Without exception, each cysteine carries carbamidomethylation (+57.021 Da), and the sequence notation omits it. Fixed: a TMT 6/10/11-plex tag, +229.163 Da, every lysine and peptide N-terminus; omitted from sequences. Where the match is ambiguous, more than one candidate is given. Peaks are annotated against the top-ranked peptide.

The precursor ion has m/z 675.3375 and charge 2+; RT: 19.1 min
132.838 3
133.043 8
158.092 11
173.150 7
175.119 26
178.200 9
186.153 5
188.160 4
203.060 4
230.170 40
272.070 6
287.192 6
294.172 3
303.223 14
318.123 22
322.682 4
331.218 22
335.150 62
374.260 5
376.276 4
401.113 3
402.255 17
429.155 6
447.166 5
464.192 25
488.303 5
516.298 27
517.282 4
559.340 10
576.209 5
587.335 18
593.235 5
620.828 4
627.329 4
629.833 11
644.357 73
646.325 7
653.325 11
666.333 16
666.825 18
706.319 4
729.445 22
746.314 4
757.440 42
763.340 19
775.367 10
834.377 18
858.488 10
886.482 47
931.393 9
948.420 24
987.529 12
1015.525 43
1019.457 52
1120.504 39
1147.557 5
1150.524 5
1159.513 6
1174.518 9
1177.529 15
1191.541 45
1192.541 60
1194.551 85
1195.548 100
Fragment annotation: 175.119 y(1), 335.150 y(2), 464.192 y(3), 593.235 y(4), 706.319 y(5), 763.340 y(6), 834.377 y(7), 948.420 y(8), 1019.457 y(9), 331.218 b(1), 402.255 b(2), 516.298 b(3), 587.335 b(4), 644.357 b(5), 757.440 b(6), 886.482 b(7), 1015.525 b(8), 158.092 y(1)-NH3, 318.123 y(2)-NH3, 447.166 y(3)-NH3, 576.209 y(4)-NH3, 746.314 y(6)-NH3, 931.393 y(8)-NH3, 627.329 b(5)-NH3, 303.223 a(1), 374.260 a(2), 488.303 a(3), 559.340 a(4), 729.445 a(6), 858.488 a(7), 987.529 a(8), 666.333 precursor-H2O 2+, 666.825 precursor-NH3 2+, 133.043 C(cam) immonium, 230.170 whole tag
Possible sequences:
  TANAGIEECR, 99%
Modifications: only the fixed ones; Chemical formula: C51[13C]4H93N16[15N]O20S; Precursor mass error: -0.3 ppm; Share of listed intensity explained: 61%; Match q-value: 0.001; Neutral mass: 1348.660 Da; Cleavage: one end was not made by the enzyme; Order taken from the database: none

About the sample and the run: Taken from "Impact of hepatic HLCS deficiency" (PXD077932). The sample comes from Mus musculus. Sample details: run type: fraction series; material: liver; genotype: Hlcs floxed; time: 24 h fasted; tmt mix: eGFP-injected control and iCre-injected Hlcs liver knockout; fraction: 2. The proteins underwent trypsin digestion. How were the spectra acquired? On Orbitrap Fusion Lumos, using HCD.